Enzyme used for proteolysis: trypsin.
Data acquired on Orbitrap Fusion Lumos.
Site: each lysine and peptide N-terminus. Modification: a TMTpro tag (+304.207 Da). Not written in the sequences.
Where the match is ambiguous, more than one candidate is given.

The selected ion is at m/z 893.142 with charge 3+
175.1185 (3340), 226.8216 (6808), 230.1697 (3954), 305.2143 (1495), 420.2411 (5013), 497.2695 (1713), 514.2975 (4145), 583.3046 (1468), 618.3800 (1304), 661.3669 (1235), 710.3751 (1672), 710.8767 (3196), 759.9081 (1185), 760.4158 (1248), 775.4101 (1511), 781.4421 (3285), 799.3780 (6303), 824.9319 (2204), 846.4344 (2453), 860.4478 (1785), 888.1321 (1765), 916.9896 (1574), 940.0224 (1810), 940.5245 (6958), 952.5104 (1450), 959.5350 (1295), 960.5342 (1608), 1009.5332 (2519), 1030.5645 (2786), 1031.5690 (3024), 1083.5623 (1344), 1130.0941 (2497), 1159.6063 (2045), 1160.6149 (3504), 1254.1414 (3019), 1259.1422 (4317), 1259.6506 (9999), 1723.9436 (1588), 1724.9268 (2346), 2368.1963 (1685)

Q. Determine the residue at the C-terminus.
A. Arginine, written R.

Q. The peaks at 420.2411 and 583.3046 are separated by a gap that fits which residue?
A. The interval measures 163.0635 and matches tyrosine (Y), residue mass 163.0633.

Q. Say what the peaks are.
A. y1 +R (175.1185), y4 +PIE (514.2975), y5 +F (661.3669), y6 +N (775.4101), y8 +LA (959.5350), y9 +A (1030.5645), y10 +E (1159.6063), y14^2 (940.0224), b1 +D (420.2411), b2 +Y (583.3046), b4 +TD (799.3780), b7^2 +GMK (710.3751), b8^2 +V (759.9081), y4-NH3 (497.2695), cleaved tag (305.2143), b8^2 13C (760.4158), y9 13C (1031.5690)

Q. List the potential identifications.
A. DYTDGMKVEALANFPIER (confidence 99%)

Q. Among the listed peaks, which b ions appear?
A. b1, b2, b4, b7 and b8.